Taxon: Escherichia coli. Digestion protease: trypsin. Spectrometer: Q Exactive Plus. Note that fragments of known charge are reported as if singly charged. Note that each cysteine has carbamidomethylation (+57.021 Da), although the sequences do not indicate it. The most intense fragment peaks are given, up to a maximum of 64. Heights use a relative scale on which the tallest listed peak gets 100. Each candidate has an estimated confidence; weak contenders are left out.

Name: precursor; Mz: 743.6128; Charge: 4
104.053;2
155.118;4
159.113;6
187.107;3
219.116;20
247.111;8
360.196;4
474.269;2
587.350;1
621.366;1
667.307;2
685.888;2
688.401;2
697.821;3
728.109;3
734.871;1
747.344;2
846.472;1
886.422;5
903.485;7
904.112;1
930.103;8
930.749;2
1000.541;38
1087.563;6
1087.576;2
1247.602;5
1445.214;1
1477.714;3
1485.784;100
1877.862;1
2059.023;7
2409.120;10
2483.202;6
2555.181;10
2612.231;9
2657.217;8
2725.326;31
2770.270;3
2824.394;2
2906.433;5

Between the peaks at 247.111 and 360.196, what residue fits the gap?
A residue mass of 113.084, that of leucine or isoleucine (L/I), matches the observed gap of 113.085.

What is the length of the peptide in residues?
It contains 28 residues.

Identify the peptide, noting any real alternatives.
M(ox)VLETGEHPGALKDMVCSPGGTTIEAVR, high

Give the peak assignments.
mz,ion
474.27,y4
587.35,y5 +I
688.40,y6 +T
846.47,y8 +GT
903.49,y9 +G
1000.54,y10 +P
1087.58,y11 +S
1247.60,y12 +C
1477.71,y14 +MV
2059.02,y20
2483.20,y24
2612.23,y25 +E
2725.33,y26 +L
2824.39,y27 +V
247.11,b2 +M(ox)V
360.20,b3 +L
219.12,a2
104.05,imm. M